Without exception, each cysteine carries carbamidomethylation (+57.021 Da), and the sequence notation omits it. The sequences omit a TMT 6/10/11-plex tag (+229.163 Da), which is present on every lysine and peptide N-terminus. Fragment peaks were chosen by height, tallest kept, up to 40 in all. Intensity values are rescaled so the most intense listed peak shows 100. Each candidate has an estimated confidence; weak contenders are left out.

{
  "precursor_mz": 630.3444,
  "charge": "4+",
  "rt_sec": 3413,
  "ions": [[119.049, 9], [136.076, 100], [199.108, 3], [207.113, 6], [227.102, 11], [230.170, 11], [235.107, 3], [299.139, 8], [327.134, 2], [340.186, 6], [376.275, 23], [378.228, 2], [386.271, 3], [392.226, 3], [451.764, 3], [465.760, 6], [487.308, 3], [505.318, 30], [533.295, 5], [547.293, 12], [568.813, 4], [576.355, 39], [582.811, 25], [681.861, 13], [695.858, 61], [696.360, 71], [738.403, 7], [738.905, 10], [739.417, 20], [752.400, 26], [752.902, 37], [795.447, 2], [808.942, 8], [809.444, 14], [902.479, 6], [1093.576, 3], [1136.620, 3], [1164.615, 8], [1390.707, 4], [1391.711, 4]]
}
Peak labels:
| m/z | ion |
|---|---|
| 136.076 | Y immonium |
| 199.108 | internal-PE-CO |
| 207.113 | internal-YA-CO |
| 227.102 | internal-PE |
| 230.170 | intact tag |
| 235.107 | internal-YA |
| 299.139 | internal-YY-CO |
| 327.134 | internal-YY |
| 340.186 | internal-PEL |
| 376.275 | y1 |
| 386.271 | b1 |
| 392.226 | b4++ |
| 465.760 | b5++ |
| 487.308 | y2-H2O |
| 505.318 | y2 |
| 547.293 | b6++ |
| 576.355 | y3 |
| 582.811 | b7++ |
| 695.858 | b9++ |
| 696.360 | b9++ isotope |
| 739.417 | y4 |
| 752.400 | b10++ |
| 752.902 | b10++ isotope |
| 808.942 | b11++ |
| 809.444 | b11++ isotope |
| 902.479 | y5 |
| 1093.576 | b6 |
| 1136.620 | a7 |
| 1164.615 | b7 |
| 1390.707 | b9 |
| 1391.711 | b9 isotope |
Possible identities:
  RHPYFYAPELLYYAEK (0.99)
PTMs: only the fixed ones; Monoisotopic mass: 2517.3462 Da; Intensity explained: 91%; Backbone bonds with an ion: 12 of 15; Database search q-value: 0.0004; Taxon: Rattus norvegicus; Precursor neutral mass: 2517.348 Da; Stretches of unproven order: H2-Y4, P8-E9

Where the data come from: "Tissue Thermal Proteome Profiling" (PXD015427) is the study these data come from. The sample is from Rattus norvegicus. The protease here was trypsin. MS/MS on Q Exactive, fragmentation by HCD.